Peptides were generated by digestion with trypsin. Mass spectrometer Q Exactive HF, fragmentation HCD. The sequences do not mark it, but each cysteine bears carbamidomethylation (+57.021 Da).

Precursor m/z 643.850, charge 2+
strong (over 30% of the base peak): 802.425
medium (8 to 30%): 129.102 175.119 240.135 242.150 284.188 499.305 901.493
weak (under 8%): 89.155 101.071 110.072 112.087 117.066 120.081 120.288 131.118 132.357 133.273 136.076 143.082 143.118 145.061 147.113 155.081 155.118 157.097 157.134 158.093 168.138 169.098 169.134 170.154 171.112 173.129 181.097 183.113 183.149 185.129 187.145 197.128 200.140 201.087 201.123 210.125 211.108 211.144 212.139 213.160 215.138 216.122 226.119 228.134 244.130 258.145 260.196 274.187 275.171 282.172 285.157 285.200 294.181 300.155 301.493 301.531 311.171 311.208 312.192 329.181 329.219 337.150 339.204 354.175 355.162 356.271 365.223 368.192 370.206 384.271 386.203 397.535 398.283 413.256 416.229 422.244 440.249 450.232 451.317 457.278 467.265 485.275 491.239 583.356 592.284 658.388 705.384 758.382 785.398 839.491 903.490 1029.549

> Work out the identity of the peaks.
- 175.119: y1+ +R
- 491.239: y5+
- 592.284: y6+ +T
- 802.425: y8+ +PI
- 901.493: y9+ +V
- 1029.549: y10+ +Q
- 145.061: b2+ +GS
- 258.145: b3+ +L
- 386.203: b4+ +Q
- 485.275: b5+ +V
- 158.093: y1-NH3+
- 785.398: y8-NH3+
- 240.135: b3-H2O+
- 368.192: b4-H2O+
- 467.265: b5-H2O+
- 117.066: a2+
- 457.278: a5+
- 169.134: int VP-CO
- 173.129: int SL-CO
- 183.113: int SL-H2O
- 183.149: int PI-CO
- 187.145: int IT-CO
- 197.128: int VP
- 200.140: int QV-CO
- 201.123: int SL
- 211.144: int PI
- 215.138: int IT
- 228.134: int QV
- 242.150: int LQ
- 294.181: int PIT-H2O
- 311.171: int SLQ-H2O
- 312.192: int PIT
- 329.181: int SLQ
- 101.071: imm(Q)
- 112.087: imm(R-NH3)

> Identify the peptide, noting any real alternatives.
GSLQVPITAMGGR - 0.99